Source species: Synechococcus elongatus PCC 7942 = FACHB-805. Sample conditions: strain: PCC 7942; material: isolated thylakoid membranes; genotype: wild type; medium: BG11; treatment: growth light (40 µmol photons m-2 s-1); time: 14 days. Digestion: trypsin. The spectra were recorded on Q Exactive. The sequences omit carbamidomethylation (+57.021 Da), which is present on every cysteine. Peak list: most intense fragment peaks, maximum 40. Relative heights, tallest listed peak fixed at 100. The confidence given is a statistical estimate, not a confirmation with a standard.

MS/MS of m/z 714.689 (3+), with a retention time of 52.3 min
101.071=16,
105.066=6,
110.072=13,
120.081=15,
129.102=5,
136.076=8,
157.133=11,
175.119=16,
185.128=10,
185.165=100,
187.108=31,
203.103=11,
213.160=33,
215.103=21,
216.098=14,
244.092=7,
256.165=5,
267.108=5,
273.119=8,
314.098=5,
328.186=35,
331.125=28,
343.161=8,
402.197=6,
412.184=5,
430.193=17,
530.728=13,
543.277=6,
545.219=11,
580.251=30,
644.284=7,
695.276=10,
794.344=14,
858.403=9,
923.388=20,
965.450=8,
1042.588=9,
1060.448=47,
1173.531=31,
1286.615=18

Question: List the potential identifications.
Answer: LVDVSQDVIIHEVDCGTSR - 0.99

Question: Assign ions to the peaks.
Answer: 101.071 is imm. Q, 110.072 is imm. H, 175.119 is y1, 185.165 is a2, 187.108 is internal VS, 213.160 is b2, 215.103 is internal VD, 216.098 is internal SQ, 244.092 is internal QD, 267.108 is internal HE, 328.186 is b3, 331.125 is internal SQD, 343.161 is internal QDV, 430.193 is internal DVSQ, 530.728 is y9++, 580.251 is y5, 695.276 is y6, 794.344 is y7, 858.403 is y15++, 923.388 is y8, 965.450 is y17++, 1060.448 is y9, 1173.531 is y10, 1286.615 is y11

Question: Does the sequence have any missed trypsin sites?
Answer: Count: 0.

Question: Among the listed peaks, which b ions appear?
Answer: b2 and b3.

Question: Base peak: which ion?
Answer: You are looking at a2 at m/z 185.165, which corresponds to the first 2 residues (LV), charge 1+, minus CO.

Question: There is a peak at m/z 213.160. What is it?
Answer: m/z 213.160 is identified as b2, representing the first 2 residues (LV), charge 1+.